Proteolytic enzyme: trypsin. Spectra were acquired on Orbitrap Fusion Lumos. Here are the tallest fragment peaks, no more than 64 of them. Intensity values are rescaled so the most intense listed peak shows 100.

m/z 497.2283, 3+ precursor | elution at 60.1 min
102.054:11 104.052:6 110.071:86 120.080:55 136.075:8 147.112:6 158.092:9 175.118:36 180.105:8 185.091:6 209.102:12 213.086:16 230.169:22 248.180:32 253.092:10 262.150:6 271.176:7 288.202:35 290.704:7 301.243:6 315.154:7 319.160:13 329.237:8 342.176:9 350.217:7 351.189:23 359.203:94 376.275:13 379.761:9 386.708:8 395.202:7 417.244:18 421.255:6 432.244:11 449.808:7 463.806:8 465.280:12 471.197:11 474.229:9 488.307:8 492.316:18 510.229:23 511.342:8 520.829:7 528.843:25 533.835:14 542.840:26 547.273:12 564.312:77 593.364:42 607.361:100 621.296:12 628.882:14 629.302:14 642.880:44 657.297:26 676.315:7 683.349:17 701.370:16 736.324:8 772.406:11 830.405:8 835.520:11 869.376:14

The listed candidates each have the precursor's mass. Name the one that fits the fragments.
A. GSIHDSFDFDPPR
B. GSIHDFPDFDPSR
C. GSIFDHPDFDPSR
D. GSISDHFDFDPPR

GSIHDFPDFDPSR, labeled B.

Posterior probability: 0.99
Assigned peaks: 110.071 = Imm-H, 120.080 = Imm-F, 158.092 = y(1)-NH3, 175.118 = y(1), 180.105 = y(3)++, 262.150 = y(2), 342.176 = y(3)-NH3, 359.203 = y(3), 395.202 = b(4), 474.229 = y(4), 510.229 = b(5), 621.296 = y(5), 629.302 = a(6), 657.297 = b(6), 736.324 = y(6), 869.376 = b(8)